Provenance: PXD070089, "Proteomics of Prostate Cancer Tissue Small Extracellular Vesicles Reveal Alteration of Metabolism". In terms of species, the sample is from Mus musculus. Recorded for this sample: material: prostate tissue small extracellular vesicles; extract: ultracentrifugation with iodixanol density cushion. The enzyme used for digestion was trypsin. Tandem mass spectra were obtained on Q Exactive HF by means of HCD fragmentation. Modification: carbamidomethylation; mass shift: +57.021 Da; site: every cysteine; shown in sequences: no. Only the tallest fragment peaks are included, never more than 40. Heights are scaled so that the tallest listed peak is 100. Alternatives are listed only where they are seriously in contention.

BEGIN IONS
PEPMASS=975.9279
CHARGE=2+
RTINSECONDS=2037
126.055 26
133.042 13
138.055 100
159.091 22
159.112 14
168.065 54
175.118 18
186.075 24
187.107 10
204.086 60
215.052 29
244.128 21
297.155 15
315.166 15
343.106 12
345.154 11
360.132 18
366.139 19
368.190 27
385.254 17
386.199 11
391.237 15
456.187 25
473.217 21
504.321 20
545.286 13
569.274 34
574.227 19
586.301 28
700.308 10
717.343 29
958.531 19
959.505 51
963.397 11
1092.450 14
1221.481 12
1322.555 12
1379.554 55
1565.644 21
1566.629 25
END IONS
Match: SVGAAWGTEECEECPLR
Reliability: strong, 90%
Modified residues: only the fixed ones
Elemental formula: C80H123N23O30S2
Explained intensity: 33%
Source protein: Fibrillin-1 (Fbn1, Q61554)
Taxon: Mus musculus
Observed mass: 1949.841 Da
Residues whose order the peaks leave open: S1-V2, G7-T8, C11-E13, P15-L16
Identified fragments: immonium C(cam) (133.042); immonium W (159.091); a2 (159.112); y1 (175.118); b2 (187.107); b3 (244.128); b4-18 (297.155); b4 (315.166); int. WGT (345.154); b5-18 (368.190); y3 (385.254); b5 (386.199); y4 (545.286); y7 (963.397); y8 (1092.450); y9 (1221.481); y11 (1379.554); y12 (1565.644)